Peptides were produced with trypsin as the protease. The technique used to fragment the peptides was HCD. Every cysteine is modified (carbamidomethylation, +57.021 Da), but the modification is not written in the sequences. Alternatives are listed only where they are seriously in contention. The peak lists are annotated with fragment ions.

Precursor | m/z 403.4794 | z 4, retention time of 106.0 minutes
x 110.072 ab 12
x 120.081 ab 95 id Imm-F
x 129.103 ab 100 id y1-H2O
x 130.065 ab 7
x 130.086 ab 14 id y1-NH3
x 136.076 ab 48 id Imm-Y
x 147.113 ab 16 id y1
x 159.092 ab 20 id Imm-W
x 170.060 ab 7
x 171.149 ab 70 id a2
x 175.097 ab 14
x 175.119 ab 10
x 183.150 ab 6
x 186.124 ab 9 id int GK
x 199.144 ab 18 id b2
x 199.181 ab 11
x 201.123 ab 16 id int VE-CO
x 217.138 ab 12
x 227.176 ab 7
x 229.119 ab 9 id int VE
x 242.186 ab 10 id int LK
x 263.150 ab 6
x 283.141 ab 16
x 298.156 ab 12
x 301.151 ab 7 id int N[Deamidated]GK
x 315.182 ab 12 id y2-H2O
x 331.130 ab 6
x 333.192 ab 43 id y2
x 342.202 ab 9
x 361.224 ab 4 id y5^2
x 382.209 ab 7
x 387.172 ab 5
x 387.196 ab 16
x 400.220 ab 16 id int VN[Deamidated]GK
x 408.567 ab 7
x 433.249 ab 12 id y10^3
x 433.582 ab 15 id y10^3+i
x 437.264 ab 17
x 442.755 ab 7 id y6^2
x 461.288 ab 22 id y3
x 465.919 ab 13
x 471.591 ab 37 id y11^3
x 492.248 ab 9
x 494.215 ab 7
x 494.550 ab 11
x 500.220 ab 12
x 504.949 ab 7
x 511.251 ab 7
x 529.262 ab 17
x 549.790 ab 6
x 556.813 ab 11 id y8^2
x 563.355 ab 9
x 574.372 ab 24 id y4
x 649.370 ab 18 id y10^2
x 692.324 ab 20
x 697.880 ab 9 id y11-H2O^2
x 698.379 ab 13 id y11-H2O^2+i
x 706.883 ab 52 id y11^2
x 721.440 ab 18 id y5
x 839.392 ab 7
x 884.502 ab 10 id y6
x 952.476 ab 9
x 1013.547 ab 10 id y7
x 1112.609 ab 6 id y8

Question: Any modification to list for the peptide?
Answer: Yes. Modification(s): deamidation on N3.

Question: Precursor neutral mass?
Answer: 1609.888 Da, i.e. (m/z − 1.00728) × 4.

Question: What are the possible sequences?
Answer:
- VVN[Deamidated]GKVEYFLKWK, 99%